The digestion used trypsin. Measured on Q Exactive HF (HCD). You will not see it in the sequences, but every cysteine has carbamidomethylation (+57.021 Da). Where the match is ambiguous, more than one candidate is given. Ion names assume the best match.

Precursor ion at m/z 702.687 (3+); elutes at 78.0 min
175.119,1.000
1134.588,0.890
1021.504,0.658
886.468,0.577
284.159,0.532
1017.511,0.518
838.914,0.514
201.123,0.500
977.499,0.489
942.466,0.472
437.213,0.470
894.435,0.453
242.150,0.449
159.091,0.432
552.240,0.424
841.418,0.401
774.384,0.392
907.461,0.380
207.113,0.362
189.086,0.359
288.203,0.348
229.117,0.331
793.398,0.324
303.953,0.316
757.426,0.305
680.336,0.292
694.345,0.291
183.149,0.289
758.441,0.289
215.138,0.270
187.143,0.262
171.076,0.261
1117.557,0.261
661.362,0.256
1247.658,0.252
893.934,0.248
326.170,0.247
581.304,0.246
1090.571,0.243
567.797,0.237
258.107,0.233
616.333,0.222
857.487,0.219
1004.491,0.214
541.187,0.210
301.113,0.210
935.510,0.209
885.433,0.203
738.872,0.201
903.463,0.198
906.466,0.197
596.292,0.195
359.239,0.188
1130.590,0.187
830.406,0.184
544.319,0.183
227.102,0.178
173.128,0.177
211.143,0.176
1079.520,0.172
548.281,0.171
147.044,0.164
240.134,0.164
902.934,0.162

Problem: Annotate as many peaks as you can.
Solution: 175.119 y1 +R; 437.213 y3 +FD; 552.240 y4 +D; 680.336 y5 +K; 907.461 y7 +NL; 1021.504 y8 +N; 1134.588 y9 +L; 567.797 y9²⁺; 738.872 y12²⁺ +NDI; 838.914 y14²⁺ +EA; 902.934 y15²⁺ +Q; 189.086 b2 +ST; 1117.557 y9-NH3; 830.406 y14-NH3²⁺; 893.934 y15-H2O²⁺; 894.435 y15-NH3²⁺; 171.076 b2-H2O; 284.159 b3-H2O; 187.143 internal-TL-CO; 201.123 internal-DI-CO; 215.138 internal-TL; 229.117 internal-DI; 242.150 internal-LQ; 258.107 internal-QE; 301.113 internal-AND

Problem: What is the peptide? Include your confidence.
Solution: STLQEANDILNNLKDFDR - almost certain

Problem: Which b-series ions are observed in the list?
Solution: b2.

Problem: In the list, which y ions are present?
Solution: y1, y3, y4, y5, y7, y8, y9, y12, y14 and y15.

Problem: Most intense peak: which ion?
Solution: Peak at m/z 175.119, assigned y1: the last residue (R), charge 1+.